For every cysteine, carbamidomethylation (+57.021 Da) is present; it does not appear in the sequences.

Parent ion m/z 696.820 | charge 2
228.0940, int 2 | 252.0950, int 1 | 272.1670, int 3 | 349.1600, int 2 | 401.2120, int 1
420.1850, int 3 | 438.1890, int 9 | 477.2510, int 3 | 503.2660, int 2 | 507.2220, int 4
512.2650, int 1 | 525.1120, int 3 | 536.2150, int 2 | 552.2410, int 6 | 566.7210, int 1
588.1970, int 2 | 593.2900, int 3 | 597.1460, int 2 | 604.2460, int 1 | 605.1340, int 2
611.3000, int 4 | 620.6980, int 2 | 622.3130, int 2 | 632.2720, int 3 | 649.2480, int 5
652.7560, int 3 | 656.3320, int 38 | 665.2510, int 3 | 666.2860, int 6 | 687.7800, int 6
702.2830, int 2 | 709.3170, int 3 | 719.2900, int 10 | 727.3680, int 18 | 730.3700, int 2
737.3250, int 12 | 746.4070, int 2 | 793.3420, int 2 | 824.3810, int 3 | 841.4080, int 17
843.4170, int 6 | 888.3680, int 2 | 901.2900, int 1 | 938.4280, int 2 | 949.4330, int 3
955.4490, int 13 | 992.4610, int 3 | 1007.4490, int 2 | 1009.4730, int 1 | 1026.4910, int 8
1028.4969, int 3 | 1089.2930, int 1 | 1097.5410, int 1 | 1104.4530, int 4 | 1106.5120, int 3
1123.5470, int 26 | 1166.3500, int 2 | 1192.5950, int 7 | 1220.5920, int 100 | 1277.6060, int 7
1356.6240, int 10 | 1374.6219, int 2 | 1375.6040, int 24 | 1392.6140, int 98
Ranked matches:
1) DGPPANNAPASEPR, probability 0.99
Modified residues: none
Calculated mass: 1391.6430 Da
Matched intensity: 56%
Bonds covered: 10 of 13
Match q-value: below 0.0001
From protein: Uncharacterized protein (PDIGIT_LOCUS13944, A0A9W4XQP3)
Residues: 1019-1032
Taxon: Periconia digitata
Neutral mass: 1391.625 Da
Residues the ladder does not order: P9-S11, P13-R14
Annotated peaks: 272.1670 [y2], 401.2120 [y3], 656.3320 [y6], 727.3680 [y7], 841.4080 [y8], 955.4490 [y9], 1026.4910 [y10], 1123.5470 [y11], 1220.5920 [y12], 1277.6060 [y13], 438.1890 [b5], 552.2410 [b6], 666.2860 [b7], 737.3250 [b8], 992.4610 [b11], 824.3810 [y8-NH3], 938.4280 [y9-NH3], 1009.4730 [y10-NH3], 1106.5120 [y11-NH3], 252.0950 [b3-H2O], 420.1850 [b5-H2O], 649.2480 [b7-NH3], 888.3680 [b10-NH3], 1104.4530 [b12-NH3], 709.3170 [a8]

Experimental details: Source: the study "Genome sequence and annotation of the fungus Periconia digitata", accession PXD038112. The sample originates from Periconia digitata. The digest was prepared with trypsin. These spectra were measured on timsTOF Pro.